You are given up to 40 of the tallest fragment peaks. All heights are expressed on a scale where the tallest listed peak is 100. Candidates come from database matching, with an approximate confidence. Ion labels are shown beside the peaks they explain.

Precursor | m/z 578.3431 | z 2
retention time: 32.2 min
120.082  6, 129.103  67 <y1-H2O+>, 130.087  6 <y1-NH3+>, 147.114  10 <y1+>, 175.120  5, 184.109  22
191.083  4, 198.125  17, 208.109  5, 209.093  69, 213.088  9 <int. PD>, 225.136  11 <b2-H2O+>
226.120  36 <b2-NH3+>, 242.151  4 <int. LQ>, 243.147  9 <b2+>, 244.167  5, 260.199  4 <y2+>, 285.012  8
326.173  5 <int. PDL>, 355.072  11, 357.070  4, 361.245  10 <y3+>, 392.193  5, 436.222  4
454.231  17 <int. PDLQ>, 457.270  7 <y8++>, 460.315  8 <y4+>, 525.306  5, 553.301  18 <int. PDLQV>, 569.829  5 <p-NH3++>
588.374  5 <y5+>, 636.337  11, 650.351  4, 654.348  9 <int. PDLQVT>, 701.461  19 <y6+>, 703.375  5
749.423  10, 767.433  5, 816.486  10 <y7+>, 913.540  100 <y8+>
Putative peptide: NKPDLQVTIK
Probability: 0.99
Alternatives: none
Theoretical neutral mass: 1154.6659 Da | Precursor mass error: +4.9 ppm | Intensity explained: 64% | Bond coverage: 8 of 9 | Species: Homo sapiens | Order not shown by the fragments: N1-K2

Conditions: Organism: Homo sapiens. Fragmentation was carried out by HCD.